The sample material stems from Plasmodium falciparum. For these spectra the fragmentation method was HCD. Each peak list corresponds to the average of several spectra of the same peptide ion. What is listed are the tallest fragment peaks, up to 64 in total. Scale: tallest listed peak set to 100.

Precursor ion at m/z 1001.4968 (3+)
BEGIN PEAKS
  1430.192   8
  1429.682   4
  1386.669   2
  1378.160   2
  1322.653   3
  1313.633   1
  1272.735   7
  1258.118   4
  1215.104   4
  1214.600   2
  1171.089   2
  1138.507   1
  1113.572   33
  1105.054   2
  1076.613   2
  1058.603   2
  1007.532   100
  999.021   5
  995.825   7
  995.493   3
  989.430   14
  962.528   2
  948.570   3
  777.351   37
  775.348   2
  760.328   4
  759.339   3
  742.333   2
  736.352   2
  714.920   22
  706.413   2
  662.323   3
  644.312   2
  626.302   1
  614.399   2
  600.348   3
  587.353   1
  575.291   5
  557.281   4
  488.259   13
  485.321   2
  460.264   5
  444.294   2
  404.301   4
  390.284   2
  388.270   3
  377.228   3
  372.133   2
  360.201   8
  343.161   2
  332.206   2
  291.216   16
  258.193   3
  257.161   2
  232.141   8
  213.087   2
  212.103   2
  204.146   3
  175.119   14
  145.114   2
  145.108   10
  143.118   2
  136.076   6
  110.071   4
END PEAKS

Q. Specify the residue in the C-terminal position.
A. Arginine [R].

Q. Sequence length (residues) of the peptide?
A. It contains 26 residues.

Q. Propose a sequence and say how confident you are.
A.
* (itraq4)-SQQSSDPDPNC(cam)VDRPVEGYLAVAVVR | 99%

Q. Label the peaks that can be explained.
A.
mz,ion
136.076,Y immonium
145.108,intact tag
175.119,y1
204.146,a1
212.103,int. PN
213.087,int. DP
232.141,b1
257.161,y2-17
332.206,a2
360.201,b2
372.133,int. PNC(cam)
444.294,y4
460.264,a3
488.259,b3
557.281,b4-18
575.291,b4
614.399,y6
644.312,b5-18
662.323,b5
706.413,y13-17^2
714.920,y13^2
742.333,int. PNC(cam)VDR
759.339,b6-18
760.328,b6-17
777.351,b6
989.430,b8
995.493,parent-18^3
995.825,parent-17^3
999.021,y18-17^2
1007.532,y18^2
1058.603,y10-18
1076.613,y10
1105.054,y20-17^2
1113.572,y20^2
1138.507,b19^2
1171.089,y21^2
1214.600,y22^2
1215.104,y22^2 isotope
1258.118,y23^2
1272.735,y12
1313.633,y24-17^2

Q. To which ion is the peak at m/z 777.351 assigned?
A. m/z: 777.351 | Ion: b6 | Description: the first 6 residues (SQQSSD), charge 1+

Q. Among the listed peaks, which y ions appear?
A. y1, y4, y6, y10, y12, y13, y18, y20, y21, y22 and y23.